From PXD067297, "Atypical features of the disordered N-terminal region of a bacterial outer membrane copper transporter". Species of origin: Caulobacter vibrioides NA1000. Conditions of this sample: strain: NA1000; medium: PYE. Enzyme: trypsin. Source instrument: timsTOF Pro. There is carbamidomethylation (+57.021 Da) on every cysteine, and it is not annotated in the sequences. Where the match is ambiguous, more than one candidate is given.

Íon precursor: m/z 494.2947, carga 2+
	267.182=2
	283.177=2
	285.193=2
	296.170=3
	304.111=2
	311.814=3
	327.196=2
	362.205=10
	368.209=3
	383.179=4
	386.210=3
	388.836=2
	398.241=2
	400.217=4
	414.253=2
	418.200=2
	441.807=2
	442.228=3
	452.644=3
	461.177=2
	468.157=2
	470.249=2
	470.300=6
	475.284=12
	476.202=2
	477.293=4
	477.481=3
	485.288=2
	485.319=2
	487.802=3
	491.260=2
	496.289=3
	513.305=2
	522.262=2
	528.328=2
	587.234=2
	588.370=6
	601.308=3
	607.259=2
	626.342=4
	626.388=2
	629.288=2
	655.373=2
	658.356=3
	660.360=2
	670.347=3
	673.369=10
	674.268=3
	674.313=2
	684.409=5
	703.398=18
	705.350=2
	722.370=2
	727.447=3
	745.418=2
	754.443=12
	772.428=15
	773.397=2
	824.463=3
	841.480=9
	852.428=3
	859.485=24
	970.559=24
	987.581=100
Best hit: KGVDLLGASK
Probability: 0.99
Lower-ranked matches: none in contention
Formula: C43H78N12O14 | Calculated mass: 986.5760 Da | Mass error: -1.2 ppm | From protein: Heme:hemopexin-binding protein (CCNA_00639, A0A0H3C583) | Location: 347-356 | Measured neutral mass: 986.575 Da
Ion assignments:
- 362.205: y4
- 475.284: y5
- 588.370: y6
- 703.398: y7
- 859.485: y9
- 285.193: b3
- 400.217: b4
- 513.305: b5
- 626.388: b6
- 754.443: b8
- 841.480: b9
- 267.182: b3-H2O
- 824.463: b9-NH3
- 485.288: p-H2O 2+
- 987.581: p